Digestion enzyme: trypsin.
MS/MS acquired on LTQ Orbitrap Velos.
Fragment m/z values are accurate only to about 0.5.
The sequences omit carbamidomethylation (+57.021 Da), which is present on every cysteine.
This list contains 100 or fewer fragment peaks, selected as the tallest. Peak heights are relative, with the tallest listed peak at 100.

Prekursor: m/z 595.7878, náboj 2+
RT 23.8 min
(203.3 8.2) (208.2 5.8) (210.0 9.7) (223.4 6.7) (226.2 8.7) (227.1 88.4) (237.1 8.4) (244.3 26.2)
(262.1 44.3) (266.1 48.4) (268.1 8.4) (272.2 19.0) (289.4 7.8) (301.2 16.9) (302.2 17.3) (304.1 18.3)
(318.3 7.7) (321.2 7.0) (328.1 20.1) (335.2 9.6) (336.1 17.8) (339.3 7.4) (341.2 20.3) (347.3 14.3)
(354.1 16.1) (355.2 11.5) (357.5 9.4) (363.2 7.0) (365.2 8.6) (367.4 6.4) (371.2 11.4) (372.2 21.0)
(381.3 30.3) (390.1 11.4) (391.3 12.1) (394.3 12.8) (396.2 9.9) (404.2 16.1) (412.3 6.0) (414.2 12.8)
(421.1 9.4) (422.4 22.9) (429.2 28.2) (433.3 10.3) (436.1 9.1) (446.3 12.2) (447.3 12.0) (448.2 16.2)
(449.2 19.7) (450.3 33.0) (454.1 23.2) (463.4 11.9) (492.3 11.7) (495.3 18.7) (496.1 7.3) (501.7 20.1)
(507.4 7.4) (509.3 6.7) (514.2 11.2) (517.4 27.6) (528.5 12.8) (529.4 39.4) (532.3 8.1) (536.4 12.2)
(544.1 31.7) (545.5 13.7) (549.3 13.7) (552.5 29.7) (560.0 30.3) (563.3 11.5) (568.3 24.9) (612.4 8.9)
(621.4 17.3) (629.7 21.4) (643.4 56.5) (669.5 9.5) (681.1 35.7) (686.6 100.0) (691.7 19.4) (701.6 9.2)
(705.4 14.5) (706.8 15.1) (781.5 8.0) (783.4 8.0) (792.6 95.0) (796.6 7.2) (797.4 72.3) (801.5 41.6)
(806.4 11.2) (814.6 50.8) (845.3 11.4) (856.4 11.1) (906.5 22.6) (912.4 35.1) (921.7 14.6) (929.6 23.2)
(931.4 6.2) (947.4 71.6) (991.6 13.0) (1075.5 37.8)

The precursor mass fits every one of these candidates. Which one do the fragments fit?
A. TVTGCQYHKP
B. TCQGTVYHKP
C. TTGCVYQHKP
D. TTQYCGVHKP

TCQGTVYHKP, listed as B. Matching the b and y ions to the spectrum gives 8 for A, 12 for B, 8 for C and 6 for D.

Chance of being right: 0.99
Explained peaks: 244.3 y2 | 381.3 y3 | 643.4 y5 | 801.5 y7 | 929.6 y8 | 545.5 y9^2+ | 262.1 b2 | 390.1 b3 | 947.4 b8 | 1075.5 b9 | 226.2 y2-H2O | 363.2 y3-H2O | 783.4 y7-H2O | 372.2 b3-H2O | 429.2 b4-H2O